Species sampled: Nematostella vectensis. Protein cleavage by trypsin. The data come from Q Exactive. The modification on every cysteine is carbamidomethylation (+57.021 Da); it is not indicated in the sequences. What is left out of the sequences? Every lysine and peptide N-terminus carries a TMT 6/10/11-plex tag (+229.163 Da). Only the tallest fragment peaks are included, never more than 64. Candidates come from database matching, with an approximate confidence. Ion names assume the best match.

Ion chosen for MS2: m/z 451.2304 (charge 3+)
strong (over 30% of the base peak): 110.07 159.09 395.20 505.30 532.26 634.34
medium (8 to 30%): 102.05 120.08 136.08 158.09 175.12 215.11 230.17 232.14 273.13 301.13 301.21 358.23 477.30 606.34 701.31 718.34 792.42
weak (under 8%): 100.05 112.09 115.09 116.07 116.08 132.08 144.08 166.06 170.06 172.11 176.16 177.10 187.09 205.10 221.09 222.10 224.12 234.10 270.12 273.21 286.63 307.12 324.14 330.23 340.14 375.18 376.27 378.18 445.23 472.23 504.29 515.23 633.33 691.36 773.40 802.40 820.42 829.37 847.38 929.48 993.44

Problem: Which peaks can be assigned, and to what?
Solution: 175.12 y1+, 232.14 y2+, 395.20 y3+, 532.26 y4+, 718.34 y5+, 847.38 y6+, 301.21 b1+, 358.23 b2+, 505.30 b3+, 634.34 b4+, 820.42 b5+, 158.09 y1-NH3+, 215.11 y2-NH3+, 378.18 y3-NH3+, 515.23 y4-NH3+, 701.31 y5-NH3+, 829.37 y6-H2O+, 802.40 b5-H2O+, 273.21 a1+, 330.23 a2+, 477.30 a3+, 606.34 a4+, 792.42 a5+, 445.23 prec-H2O+++, 177.10 internal GF-CO, 205.10 internal GF, 221.09 internal YG, 273.13 internal HY-CO, 301.13 internal HY, 324.14 internal WH, 102.05 E immonium, 110.07 H immonium, 112.09 R-NH3 immonium, 120.08 F immonium, 136.08 Y immonium, 159.09 W immonium, 230.17 intact tag

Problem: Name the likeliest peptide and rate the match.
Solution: AGFEWHYGR 0.99

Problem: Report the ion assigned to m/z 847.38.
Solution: The peak at m/z 847.38 belongs to y6+, i.e. the last 6 residues (EWHYGR), charge 1+.

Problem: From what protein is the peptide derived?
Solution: DnaJ homolog subfamily C member 10 (NEMVEDRAFT_v1g163820, A7RXE0), residues 406 to 414.

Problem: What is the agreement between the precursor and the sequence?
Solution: m/z (calc) = 451.2297; error = +1.6 ppm.